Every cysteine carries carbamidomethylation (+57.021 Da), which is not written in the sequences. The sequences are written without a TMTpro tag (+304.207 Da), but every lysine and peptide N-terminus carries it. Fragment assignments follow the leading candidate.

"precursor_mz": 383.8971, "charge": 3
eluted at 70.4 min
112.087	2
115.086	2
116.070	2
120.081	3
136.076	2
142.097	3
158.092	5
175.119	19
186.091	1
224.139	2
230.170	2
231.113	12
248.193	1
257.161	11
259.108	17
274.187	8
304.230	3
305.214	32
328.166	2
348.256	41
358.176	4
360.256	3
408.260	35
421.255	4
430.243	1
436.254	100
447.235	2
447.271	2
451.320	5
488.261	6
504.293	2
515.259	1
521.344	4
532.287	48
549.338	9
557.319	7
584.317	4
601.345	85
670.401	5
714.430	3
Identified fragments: y1 (175.119), y2 (274.187), y3 (421.255), y4 (504.293), y5 (601.345), y6 (714.430), b1 (436.254), b2 (549.338), y1-NH3 (158.092), y2-NH3 (257.161), y5-NH3 (584.317), a1 (408.260), a2 (521.344), int. T[Dehydrated]F (231.113), int. PT[Dehydrated]F (328.166), imm R-NH3 (112.087), imm F (120.081), tag ion (305.214)
Sequence: MLPT[Dehydrated]FVR
Estimated confidence: 0.90
PTMs: dehydration on T4
Formula: C48[13C]7H89N11[15N]2O11S
Monoisotopic mass: 1148.6701 Da
Mass error: -0.5 ppm
Matched intensity: 68%
Bond coverage: 6 of 6
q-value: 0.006
Residues whose order the peaks leave open: none

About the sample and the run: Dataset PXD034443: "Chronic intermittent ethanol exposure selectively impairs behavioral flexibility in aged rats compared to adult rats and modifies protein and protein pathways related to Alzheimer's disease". The sample is from Rattus norvegicus. Sample conditions: material: hippocampus; time: aged (70 weeks old at start); tmt mix: ethanol gavage and water gavage rats; fraction: 20. For digestion, trypsin was used. Measurements were performed with Q Exactive HF as the instrument.